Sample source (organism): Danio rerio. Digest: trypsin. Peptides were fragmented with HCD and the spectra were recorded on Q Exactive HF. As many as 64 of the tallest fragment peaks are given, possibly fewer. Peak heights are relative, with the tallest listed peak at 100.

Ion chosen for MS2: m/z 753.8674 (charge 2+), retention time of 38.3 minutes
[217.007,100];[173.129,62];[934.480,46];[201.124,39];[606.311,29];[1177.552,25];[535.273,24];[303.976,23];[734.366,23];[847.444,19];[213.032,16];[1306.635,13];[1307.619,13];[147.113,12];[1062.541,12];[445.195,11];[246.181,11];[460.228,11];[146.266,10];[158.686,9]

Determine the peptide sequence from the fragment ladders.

The precursor's neutral mass is 1505.720 Da, given m/z 753.8674 and charge 2+.

y fragments, read from the C-terminus, starting with one water and one proton (19.018):
y1 147.113: +128.095 = K
y2 246.181: +99.068 = V
y? 535.273: +289.092 = a gap that fits C(+57.02) + E (order open)
y? 606.311: +71.038 = A
y? 734.366: +128.055 = Q
y? 847.444: +113.078 = L/I
y? 934.480: +87.036 = S
y? 1062.541: +128.061 = Q
y? 1177.552: +115.011 = D
Difference between MH+ and the last y ion: 329.18 = a stretch of undetermined residues

Here is the b series, read from the N-terminus and starting from a proton (1.007):
b2 201.124: +200.117 = a gap that fits L/I + S, or T + V (order open)
b4 445.195: +244.071 = a gap that fits D + E, or M(+15.99) + P (order open)

Across the two ladders, b 201.124 to the complement of y 1177.552: 129.06 = E

Partial sequence: (200.117 Da)EDQSLQA(289.092 Da)VK. Each L may be isoleucine.

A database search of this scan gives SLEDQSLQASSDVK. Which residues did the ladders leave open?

Gap 200.117 -> SL (200.116)
Gap 289.092 -> SSD (289.091)
Whole peptide: calculated 1505.721 Da, measured 1505.720.

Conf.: 99%
Fragment ions: 173.129 [a2] | 934.480 [y9] | 201.124 [b2] | 606.311 [y6] | 1177.552 [y11] | 535.273 [y5] | 734.366 [y7] | 847.444 [y8] | 1306.635 [y12] | 147.113 [y1] | 1062.541 [y10] | 445.195 [b4] | 246.181 [y2]